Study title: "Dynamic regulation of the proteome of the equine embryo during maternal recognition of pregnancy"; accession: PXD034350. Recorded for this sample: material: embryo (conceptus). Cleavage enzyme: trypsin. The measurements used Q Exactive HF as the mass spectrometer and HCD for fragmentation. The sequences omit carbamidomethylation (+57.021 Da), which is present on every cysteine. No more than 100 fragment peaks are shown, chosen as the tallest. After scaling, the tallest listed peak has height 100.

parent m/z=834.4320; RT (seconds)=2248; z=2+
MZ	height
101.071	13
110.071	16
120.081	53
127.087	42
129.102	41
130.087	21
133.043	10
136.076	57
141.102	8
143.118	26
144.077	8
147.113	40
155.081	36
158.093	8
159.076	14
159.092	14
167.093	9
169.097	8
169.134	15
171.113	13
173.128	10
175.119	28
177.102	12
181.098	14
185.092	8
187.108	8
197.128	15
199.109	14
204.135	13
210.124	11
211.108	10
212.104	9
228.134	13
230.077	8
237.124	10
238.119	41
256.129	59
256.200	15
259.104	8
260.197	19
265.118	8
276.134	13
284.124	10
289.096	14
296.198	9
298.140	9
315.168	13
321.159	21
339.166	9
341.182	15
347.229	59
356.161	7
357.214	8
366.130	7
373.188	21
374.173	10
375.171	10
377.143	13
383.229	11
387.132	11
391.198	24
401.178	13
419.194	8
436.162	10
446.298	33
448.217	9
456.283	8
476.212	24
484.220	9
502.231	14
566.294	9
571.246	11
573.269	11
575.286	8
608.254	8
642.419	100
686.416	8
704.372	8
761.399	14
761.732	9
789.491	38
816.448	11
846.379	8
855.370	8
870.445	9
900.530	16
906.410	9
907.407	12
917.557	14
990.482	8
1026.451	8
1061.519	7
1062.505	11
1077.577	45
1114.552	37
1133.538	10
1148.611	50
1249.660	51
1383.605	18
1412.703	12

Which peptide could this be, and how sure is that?
#1 GPTYTACQFPVVSLK - 90%

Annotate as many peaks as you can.
Q immonium 101.071, F immonium 120.081, a(2) 127.087, y(1)-H2O 129.102, y(1)-NH3 130.087, C(cam) immonium 133.043, Y immonium 136.076, y(1) 147.113, b(2) 155.081, internal VS-H2O 169.097, internal PV-CO 169.134, internal PT-CO 171.113, internal PT-H2O 181.098, internal VS 187.108, internal PV 197.128, internal PT 199.109, a(3) 228.134, internal TY-CO 237.124, b(3)-H2O 238.119, b(3) 256.129, y(2) 260.197, internal TY 265.118, internal QF 276.134, internal CQ 289.096, internal PVV 296.198, y(3) 347.229, internal QFP 373.188, internal PVVS 383.229, a(4) 391.198, b(4)-H2O 401.178, b(4) 419.194, internal CQF 436.162, y(4) 446.298, b(5)-H2O 502.231, y(10)-NH3 2+ 566.294, b(6)-H2O 573.269, y(6) 642.419, y(7) 789.491, y(9) 1077.577, y(10) 1148.611, y(11) 1249.660

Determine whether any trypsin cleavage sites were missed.
It has none.

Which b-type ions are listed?
b2, b3 and b4.

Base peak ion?
m/z 642.419, ion y(6), the last 6 residues (PVVSLK), charge 1+.